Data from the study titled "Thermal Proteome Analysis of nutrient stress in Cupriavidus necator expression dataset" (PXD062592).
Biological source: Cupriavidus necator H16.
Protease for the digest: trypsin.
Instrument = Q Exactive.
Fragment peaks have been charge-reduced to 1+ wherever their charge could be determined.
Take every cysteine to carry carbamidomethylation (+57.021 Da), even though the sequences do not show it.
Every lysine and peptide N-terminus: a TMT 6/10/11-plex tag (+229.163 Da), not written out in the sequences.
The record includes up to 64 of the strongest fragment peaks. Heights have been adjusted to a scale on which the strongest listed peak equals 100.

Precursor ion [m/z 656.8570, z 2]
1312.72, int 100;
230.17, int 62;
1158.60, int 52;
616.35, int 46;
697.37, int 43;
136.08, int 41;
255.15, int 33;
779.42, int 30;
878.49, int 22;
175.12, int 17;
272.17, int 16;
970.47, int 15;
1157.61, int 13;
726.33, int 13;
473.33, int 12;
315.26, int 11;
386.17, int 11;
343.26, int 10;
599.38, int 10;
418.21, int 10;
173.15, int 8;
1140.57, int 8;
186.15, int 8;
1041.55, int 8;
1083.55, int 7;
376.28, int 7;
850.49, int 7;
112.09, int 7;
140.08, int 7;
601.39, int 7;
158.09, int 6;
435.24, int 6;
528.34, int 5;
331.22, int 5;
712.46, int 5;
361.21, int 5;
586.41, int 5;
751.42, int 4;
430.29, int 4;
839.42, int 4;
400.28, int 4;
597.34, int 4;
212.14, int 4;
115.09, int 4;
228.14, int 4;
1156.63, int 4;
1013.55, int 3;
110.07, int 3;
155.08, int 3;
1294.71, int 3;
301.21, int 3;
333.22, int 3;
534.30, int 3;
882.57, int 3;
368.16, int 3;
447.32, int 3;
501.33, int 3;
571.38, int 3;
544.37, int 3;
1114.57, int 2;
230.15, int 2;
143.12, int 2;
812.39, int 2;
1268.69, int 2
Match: LGTDYVYPR (prob. 99%)
Monoisotopic mass: 1311.7026 Da
Matched intensity: 68%
Bonds covered: 8 of 8
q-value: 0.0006
Precursor neutral mass: 1311.699 Da
Cleavage: one end was not made by the enzyme
Fragment assignments:
112.09 → Imm-R-NH3
136.08 → Imm-Y
158.09 → y1-NH3
175.12 → y1
230.17 → tag ion
255.15 → y2-NH3
272.17 → y2
315.26 → a1
343.26 → b1
400.28 → b2
418.21 → y3-NH3
435.24 → y3
473.33 → a3
501.33 → b3
534.30 → y4
616.35 → b4
697.37 → y5
751.42 → a5
779.42 → b5
812.39 → y6
850.49 → a6
878.49 → b6
970.47 → y8
1013.55 → a7
1041.55 → b7
1312.72 → precursor